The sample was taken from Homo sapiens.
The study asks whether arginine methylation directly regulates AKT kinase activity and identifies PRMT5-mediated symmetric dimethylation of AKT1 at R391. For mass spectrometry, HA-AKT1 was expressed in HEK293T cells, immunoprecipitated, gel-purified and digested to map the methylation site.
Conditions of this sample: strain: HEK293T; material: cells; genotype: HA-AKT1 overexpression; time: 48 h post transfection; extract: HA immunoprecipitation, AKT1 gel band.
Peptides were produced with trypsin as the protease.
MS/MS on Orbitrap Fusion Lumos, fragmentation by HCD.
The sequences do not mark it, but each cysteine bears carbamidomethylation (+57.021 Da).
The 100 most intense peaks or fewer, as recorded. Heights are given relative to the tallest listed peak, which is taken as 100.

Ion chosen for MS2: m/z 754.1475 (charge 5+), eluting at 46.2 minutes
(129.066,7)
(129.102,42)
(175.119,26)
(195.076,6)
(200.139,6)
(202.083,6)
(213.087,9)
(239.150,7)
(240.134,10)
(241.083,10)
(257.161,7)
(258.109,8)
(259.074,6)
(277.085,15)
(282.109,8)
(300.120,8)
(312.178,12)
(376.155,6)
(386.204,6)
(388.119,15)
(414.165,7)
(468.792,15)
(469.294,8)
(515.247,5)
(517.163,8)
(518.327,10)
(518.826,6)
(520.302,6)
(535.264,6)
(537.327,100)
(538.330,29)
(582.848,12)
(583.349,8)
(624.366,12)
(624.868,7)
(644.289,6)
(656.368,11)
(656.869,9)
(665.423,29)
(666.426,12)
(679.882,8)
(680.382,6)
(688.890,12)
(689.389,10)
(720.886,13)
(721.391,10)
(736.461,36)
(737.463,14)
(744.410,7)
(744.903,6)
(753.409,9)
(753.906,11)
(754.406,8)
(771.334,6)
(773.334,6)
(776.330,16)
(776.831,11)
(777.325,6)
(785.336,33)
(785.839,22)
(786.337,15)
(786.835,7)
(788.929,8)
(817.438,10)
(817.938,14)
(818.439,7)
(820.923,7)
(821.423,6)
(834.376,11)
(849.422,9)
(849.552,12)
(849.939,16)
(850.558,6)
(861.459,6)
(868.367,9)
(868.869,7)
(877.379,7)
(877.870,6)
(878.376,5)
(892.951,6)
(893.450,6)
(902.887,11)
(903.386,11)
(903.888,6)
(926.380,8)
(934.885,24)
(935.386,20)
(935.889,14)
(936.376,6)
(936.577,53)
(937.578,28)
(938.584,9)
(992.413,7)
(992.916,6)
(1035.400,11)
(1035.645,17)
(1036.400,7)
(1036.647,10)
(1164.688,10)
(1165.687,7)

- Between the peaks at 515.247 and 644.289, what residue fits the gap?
  The residue mass of glutamate (E) is 129.043, which matches the gap of 129.042.

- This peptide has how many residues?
  A total of 33 residues.

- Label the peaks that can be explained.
  175.119 y1 +R | 312.178 y2 +H | 537.327 y4 +PK | 665.423 y5 +K | 736.461 y6 +A | 849.552 y7 +L | 936.577 y8 +S | 468.792 y8++ | 1035.645 y9 +V | 518.327 y9++ | 1164.688 y10 +E | 582.848 y10++ | 656.368 y11++ +M[+15.9949] | 720.886 y12++ +E | 820.923 y14++ +AE | 892.951 y16++ +SG | 257.161 b2 +KQ | 386.204 b3 +E | 515.247 b4 +E | 644.289 b5 +E | 773.334 b6 +E | 1035.400 b8 +M[+15.9949]D | 785.336 b13++ | 877.379 b15++ +PS | 934.885 b16++ +D | 520.302 y4-NH3 | 624.366 y11-CH4SO++ | 688.890 y12-CH4SO++ | 788.929 y14-CH4SO++ | 239.150 b2-H2O | 240.134 b2-NH3 | 868.367 b15-H2O++ | 926.380 b16-NH3++ | 129.066 internal GA | 200.139 internal AK | 202.083 internal NS | 258.109 internal QE | 259.074 internal EM[+15.9949]-H2O | 277.085 internal EM[+15.9949] | 282.109 internal PSD-H2O | 300.120 internal PSD | 376.155 internal M[+15.9949]EV | 414.165 internal PSDN | 469.294 y8++ isotope | 518.826 y9++ isotope | 538.330 y4 isotope | 583.349 y10++ isotope | 624.868 y11-CH4SO++ isotope | 656.869 y11++ isotope | 666.426 y5 isotope | 689.389 y12-CH4SO++ isotope | 721.391 y12++ isotope | 737.463 y6 isotope | 785.839 b13++ isotope | 786.337 b13++ 2nd isotope | 786.835 b13++ 3rd isotope | 821.423 y14++ isotope | 850.558 y7 isotope | 868.869 b15-H2O++ isotope | 893.450 y16++ isotope | 935.386 b16++ isotope | 935.889 b16++ 2nd isotope | 937.578 y8 isotope | 938.584 y8 2nd isotope | 1036.400 b8 isotope | 1036.647 y9 isotope | 1165.687 y10 isotope

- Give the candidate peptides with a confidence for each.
  KQEEEEM[+15.9949]DFRSGSPSDNSGAEEM[+15.9949]EVSLAKPKHR
Assignment confidence: 0.99

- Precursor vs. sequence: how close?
  Compared with the calculated m/z (754.1442), the error amounts to +4.4 ppm.

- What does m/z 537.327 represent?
  The ion observed at m/z 537.327 is y4. It represents the last 4 residues (PKHR), charge 1+.